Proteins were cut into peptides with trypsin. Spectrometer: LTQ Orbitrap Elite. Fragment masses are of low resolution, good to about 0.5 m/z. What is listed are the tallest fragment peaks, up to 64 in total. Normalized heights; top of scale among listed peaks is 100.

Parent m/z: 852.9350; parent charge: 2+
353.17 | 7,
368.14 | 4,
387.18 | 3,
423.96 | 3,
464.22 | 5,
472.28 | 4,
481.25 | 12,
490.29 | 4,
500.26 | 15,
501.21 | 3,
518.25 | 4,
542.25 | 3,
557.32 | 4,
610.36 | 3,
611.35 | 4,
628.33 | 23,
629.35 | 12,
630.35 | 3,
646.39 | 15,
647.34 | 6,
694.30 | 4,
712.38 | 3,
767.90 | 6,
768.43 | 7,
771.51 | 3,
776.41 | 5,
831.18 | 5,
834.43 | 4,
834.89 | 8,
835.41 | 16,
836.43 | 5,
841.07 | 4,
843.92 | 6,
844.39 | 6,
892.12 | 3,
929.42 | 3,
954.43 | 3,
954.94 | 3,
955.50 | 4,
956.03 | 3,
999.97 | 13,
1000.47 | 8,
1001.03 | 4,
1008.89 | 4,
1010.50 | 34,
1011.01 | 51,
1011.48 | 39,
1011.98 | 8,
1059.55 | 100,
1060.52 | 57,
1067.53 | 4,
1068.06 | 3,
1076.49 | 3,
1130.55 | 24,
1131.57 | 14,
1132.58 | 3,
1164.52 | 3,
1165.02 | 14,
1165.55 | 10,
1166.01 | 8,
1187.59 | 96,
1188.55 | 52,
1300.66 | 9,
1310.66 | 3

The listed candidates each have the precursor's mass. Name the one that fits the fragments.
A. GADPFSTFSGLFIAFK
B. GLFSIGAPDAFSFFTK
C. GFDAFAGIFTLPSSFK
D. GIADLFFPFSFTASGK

B. Compare the matched b and y ions: 1 for A, 15 for B, 1 for C and 4 for D.

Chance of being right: 99%
Matched peaks: 387.18 is b_4-18, 490.29 is a_5, 500.26 is b_5-18, 501.21 is b_5-18 iso1, 518.25 is b_5, 542.25 is y_4, 557.32 is b_6-18, 611.35 is y_5-18, 628.33 is b_7-18, 629.35 is y_5, 630.35 is y_5 iso1, 646.39 is b_7, 647.34 is b_7 iso1, 767.90 is y_14^2+, 776.41 is y_6, 843.92 is prec-18^2+, 929.42 is b_10, 1059.55 is y_9, 1060.52 is y_9 iso1, 1076.49 is b_11, 1130.55 is y_10, 1131.57 is y_10 iso1, 1187.59 is y_11, 1188.55 is y_11 iso1, 1300.66 is y_12, 1310.66 is b_13